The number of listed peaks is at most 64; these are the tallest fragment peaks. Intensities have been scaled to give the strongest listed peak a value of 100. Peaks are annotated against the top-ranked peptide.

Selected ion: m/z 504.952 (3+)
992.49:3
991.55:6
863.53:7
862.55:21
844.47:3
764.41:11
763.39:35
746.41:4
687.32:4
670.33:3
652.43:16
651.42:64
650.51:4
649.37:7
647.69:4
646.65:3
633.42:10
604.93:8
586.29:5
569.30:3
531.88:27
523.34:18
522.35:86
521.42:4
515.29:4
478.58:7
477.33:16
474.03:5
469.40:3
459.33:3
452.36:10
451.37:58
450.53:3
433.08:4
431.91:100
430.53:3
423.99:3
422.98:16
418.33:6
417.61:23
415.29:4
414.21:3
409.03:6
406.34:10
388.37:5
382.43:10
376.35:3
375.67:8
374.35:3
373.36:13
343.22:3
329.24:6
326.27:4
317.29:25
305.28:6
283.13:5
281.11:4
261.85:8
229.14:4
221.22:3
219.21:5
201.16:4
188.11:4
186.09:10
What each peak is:
y2^2+: 261.85
y3^2+: 326.27
b5-H2O^2+: 373.36
b5^2+: 382.43
b1: 406.34
b6-H2O^2+: 422.98
b6^2+: 431.91
y1: 451.37
y1 M+1: 452.36
b2-H2O: 459.33
b2: 477.33
y2: 522.35
y2 M+1: 523.34
b8^2+: 531.88
y3-H2O: 633.42
b4: 649.37
y3: 651.42
y3 M+1: 652.43
b5-NH3: 746.41
b5: 763.39
b5 M+1: 764.41
b6-H2O: 844.47
b6: 862.55
b6 M+1: 863.53
b7: 991.55
b7 M+1: 992.49
Rank 1: (+304.21)-TAN(+0.98)GNVEAK(+304.21) [highly likely, 95%]
PTMs: an iTRAQ 8-plex tag on the N-terminus, deamidation on N3 and an iTRAQ 8-plex tag on K9 | Elemental formula: C50[13C]14H109N17[15N]2O22 | Monoisotopic mass: 1511.8405 Da | Bond coverage: 7 of 8 | Observed mass: 1511.834 Da | Residues whose order the peaks leave open: N3-G4

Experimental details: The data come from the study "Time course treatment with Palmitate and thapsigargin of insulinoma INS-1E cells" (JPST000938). The specimen is from Rattus rattus. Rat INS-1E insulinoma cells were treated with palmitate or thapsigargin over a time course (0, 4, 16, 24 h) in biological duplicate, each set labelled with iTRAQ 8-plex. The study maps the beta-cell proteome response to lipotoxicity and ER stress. Recorded for this sample: material: INS-1E insulinoma cells; strain: INS-1E. Protein digestion was performed with trypsin. Instrument: LTQ Orbitrap Velos (fragmentation by CID). Low-resolution MS/MS; allow 0.5 m/z on fragment masses.